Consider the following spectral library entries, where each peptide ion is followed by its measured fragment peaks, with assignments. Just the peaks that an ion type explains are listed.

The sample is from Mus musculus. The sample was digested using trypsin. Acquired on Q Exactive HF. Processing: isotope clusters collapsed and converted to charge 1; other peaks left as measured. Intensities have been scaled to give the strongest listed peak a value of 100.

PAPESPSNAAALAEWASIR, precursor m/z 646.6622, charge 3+
	141.102 : 11 <a(2)>
	157.133 : 7 <internal AL-CO>
	158.092 : 5 <y(1)-NH3>
	159.091 : 38 <imm. W>
	169.097 : 16 <b(2)>
	173.091 : 4 <internal AE-CO>
	173.128 : 8 <internal SI-CO>
	175.118 : 25 <y(1)>
	185.128 : 9 <internal AL>
	201.086 : 6 <internal AE>
	201.123 : 5 <internal SI>
	227.100 : 11 <internal PE>
	271.176 : 5 <y(2)-NH3>
	288.202 : 11 <y(2)>
	296.124 : 7 <internal PES-H2O>
	314.135 : 14 <internal PES>
	358.208 : 4 <y(3)-NH3>
	375.234 : 26 <y(3)>
	395.192 : 12 <b(4)>
	441.206 : 4 <internal PSNAA>
	446.271 : 39 <y(4)>
	464.211 : 13 <b(5)-H2O>
	482.224 : 24 <b(5)>
	512.243 : 5 <internal PSNAAA>
	612.262 : 6 <internal PESPSN>
	632.349 : 77 <y(5)>
	666.301 : 5 <b(7)>
	743.382 : 5 <y(6)-H2O>
	761.392 : 71 <y(6)>
	762.340 : 16 <b(8)-H2O>
	780.348 : 21 <b(8)>
	832.428 : 100 <y(7)>
	851.386 : 82 <b(9)>
	905.399 : 13 <b(10)-NH3>
	922.428 : 14 <b(10)>
	945.510 : 45 <y(8)>
	976.437 : 10 <b(11)-NH3>
	993.458 : 37 <b(11)>
	1016.550 : 44 <y(9)>
	1087.588 : 15 <y(10)>
P(correct): 0.99

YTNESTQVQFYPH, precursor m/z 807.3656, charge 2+
	136.076 : 82 <imm. Y>
	156.077 : 67 <y(1)>
	235.118 : 55 <y(2)-H2O>
	237.123 : 23 <a(2)>
	247.107 : 21 <b(2)-H2O>
	253.129 : 100 <y(2)>
	265.118 : 23 <b(2)>
	361.147 : 13 <b(3)-H2O>
	416.194 : 23 <y(3)>
	563.266 : 16 <y(4)>
	1106.522 : 16 <y(9)>
P(correct): 0.99

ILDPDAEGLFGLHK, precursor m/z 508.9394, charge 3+
	110.071 : 64 <imm. H>
	120.080 : 80 <imm. F>
	129.102 : 14 <y(1)-H2O>
	130.085 : 14 <y(1)-NH3>
	147.112 : 18 <y(1)>
	199.180 : 100 <a(2)>
	227.175 : 20 <b(2)>
	266.160 : 27 <y(2)-H2O>
	284.123 : 17 <internal PDA>
	284.172 : 39 <y(2)>
	324.192 : 18 <b(3)-H2O>
	328.114 : 38 <internal DPD>
	454.279 : 22 <y(4)>
	592.302 : 30 <y(11)++>
	601.343 : 41 <y(5)>
	771.446 : 24 <y(7)>
	971.514 : 23 <y(9)>
P(correct): 0.99

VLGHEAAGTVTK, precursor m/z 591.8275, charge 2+
	84.044 : 8 <imm. E-H2O>
	84.081 : 57 <imm. K-NH3>
	86.096 : 53 <imm. L/I>
	110.071 : 86 <imm. H>
	129.102 : 58 <y(1)-H2O>
	130.086 : 35 <y(1)-NH3>
	147.112 : 63 <y(1)>
	167.093 : 27 <internal GH-CO>
	185.165 : 70 <a(2)>
	195.087 : 49 <internal GH>
	213.160 : 22 <b(2)>
	230.149 : 29 <y(2)-H2O>
	248.160 : 71 <y(2)>
	249.098 : 10 <internal HE-H2O>
	267.109 : 10 <internal HE>
	308.171 : 9 <internal LGH>
	324.130 : 27 <internal GHE>
	347.228 : 12 <y(3)>
	379.243 : 19 <a(4)>
	395.167 : 12 <internal GHEA>
	407.241 : 17 <b(4)>
	505.296 : 11 <y(5)>
	536.282 : 15 <b(5)>
	576.332 : 16 <y(6)>
	607.318 : 8 <b(6)>
	647.371 : 56 <y(7)>
	678.356 : 14 <b(7)>
	758.399 : 16 <y(8)-H2O>
	776.413 : 66 <y(8)>
	818.417 : 25 <b(9)-H2O>
	836.417 : 12 <b(9)>
	913.473 : 77 <y(9)>
	970.494 : 100 <y(10)>
	1083.575 : 33 <y(11)>
P(correct): 0.99

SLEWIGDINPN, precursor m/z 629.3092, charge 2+
	87.055 : 4 <imm. N>
	102.055 : 3 <imm. E>
	133.060 : 8 <y(1)>
	159.092 : 18 <imm. W>
	171.113 : 2 <internal IG>
	173.128 : 42 <a(2)>
	183.113 : 4 <b(2)-H2O>
	201.123 : 31 <b(2)>
	212.103 : 5 <y(2)-H2O>
	213.087 : 16 <y(2)-NH3>
	228.133 : 6 <internal IN>
	230.113 : 100 <y(2)>
	286.139 : 7 <internal IGD>
	288.134 : 2 <internal EW-CO>
	298.119 : 4 <internal EW-H2O>
	316.128 : 7 <internal EW>
	326.145 : 3 <y(3)-H2O>
	327.129 : 4 <y(3)-NH3>
	330.165 : 17 <b(3)>
	344.156 : 5 <y(3)>
	400.184 : 3 <internal GDIN>
	411.201 : 2 <internal LEW-H2O>
	429.213 : 3 <internal LEW>
	472.219 : 3 <internal WIGD>
	488.250 : 3 <a(4)>
	498.231 : 3 <b(4)-H2O>
	516.243 : 6 <b(4)>
	612.266 : 1 <y(6)-NH3>
P(correct): 0.99

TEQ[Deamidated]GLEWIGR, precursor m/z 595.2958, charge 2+
	84.044 : 14 <imm. E-H2O>
	86.096 : 86 <imm. L/I>
	102.055 : 13 <imm. E>
	159.076 : 7 <internal Q[Deamidated]G-CO>
	159.091 : 10 <imm. W>
	175.119 : 16 <y(1)>
	187.071 : 8 <internal Q[Deamidated]G>
	203.102 : 100 <a(2)>
	213.086 : 10 <b(2)-H2O>
	231.097 : 64 <b(2)>
	232.139 : 30 <y(2)>
	342.130 : 8 <b(3)-H2O>
	345.223 : 21 <y(3)>
	360.139 : 6 <b(3)>
	531.301 : 39 <y(4)>
	660.344 : 44 <y(5)>
	830.448 : 43 <y(7)>
	941.474 : 8 <y(8)-H2O>
	959.491 : 44 <y(8)>
P(correct): 0.99